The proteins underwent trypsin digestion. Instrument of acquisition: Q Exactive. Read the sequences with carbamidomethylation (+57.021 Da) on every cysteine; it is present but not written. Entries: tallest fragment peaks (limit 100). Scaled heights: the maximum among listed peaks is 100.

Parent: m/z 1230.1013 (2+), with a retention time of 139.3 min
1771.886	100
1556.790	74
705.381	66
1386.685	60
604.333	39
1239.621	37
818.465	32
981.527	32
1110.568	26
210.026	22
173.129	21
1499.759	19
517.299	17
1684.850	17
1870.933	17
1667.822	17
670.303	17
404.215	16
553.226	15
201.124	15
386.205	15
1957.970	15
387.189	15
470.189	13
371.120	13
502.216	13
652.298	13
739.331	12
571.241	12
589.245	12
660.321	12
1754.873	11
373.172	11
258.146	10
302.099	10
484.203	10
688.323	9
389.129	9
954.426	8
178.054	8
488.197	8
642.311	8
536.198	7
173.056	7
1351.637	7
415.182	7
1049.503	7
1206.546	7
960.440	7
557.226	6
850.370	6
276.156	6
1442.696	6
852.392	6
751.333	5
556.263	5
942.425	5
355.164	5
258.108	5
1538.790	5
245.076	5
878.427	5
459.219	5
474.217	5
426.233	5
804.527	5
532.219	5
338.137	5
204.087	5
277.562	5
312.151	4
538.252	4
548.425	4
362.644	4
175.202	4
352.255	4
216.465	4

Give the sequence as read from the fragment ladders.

A neutral mass of 2458.188 Da follows from the precursor at m/z 1230.1013 with charge 2+.

y series, C-terminal end first, starting from the mass of water plus a proton (19.018):
y2 276.156: +257.138 = a mass that would fit E + K, or R + T
y3 404.215: +128.059 = Q
y4 517.299: +113.084 = L/I
y5 604.333: +87.034 = S
y6 705.381: +101.048 = T
y7 818.465: +113.084 = L/I
y8 981.527: +163.062 = Y
y9 1110.568: +129.041 = E
y10 1239.621: +129.053 = E
y11 1386.685: +147.064 = F
y12 1499.759: +113.074 = L/I
y13 1556.790: +57.031 = G
y14 1684.850: +128.060 = Q
y15 1771.886: +87.036 = S
y ion 1957.970: +186.084 = a mass that would fit W, or A + D, or E + G, or S + V
Last y ion to whole peptide (MH+): 501.23 = a gap (residues unknown)

b series, reading in from the N-terminus, initial value a proton (1.007):
b2 201.124: +200.117 = a mass that would fit L/I + S, or T + V
b3 258.146: +57.022 = G
b4 373.172: +115.026 = D
b5 502.216: +129.044 = E
b6 589.245: +87.029 = S
b7 688.323: +99.078 = V
b ion 960.440: +272.117 = a gap (residues unknown)

Result: [200.117]GDESVSQGLFEEYLTSLQ[257.138], incomplete where a mass is shown. Mass does not tell L from I, so L stands for either.

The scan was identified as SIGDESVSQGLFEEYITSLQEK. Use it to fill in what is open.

SI accounts for the 200.117 gap (calc. 200.116).
EK accounts for the 257.138 gap (calc. 257.138).
Calculated mass 2458.175 Da; observed 2458.188 Da.

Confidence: very strong
Explained peaks: 173.056 is int(GD) | 173.129 is a2 | 201.124 is b2 | 245.076 is int(DE) | 258.108 is int(QE) | 258.146 is b3 | 276.156 is y2 | 302.099 is int(GDE) | 355.164 is b4-H2O | 373.172 is b4 | 386.205 is y3-H2O | 387.189 is y3-NH3 | 389.129 is int(GDES) | 404.215 is y3 | 415.182 is int(IGDE) | 474.217 is a5 | 484.203 is b5-H2O | 502.216 is b5 | 517.299 is y4 | 571.241 is b6-H2O | 589.245 is b6 | 604.333 is y5 | 660.321 is a7 | 670.303 is b7-H2O | 688.323 is b7 | 705.381 is y6 | 818.465 is y7 | 942.425 is b10-H2O | 960.440 is b10 | 981.527 is y8 | 1110.568 is y9 | 1239.621 is y10 | 1386.685 is y11 | 1499.759 is y12 | 1538.790 is y13-H2O | 1556.790 is y13 | 1667.822 is y14-NH3 | 1684.850 is y14 | 1754.873 is y15-NH3 | 1771.886 is y15 | 1870.933 is y16 | 1957.970 is y17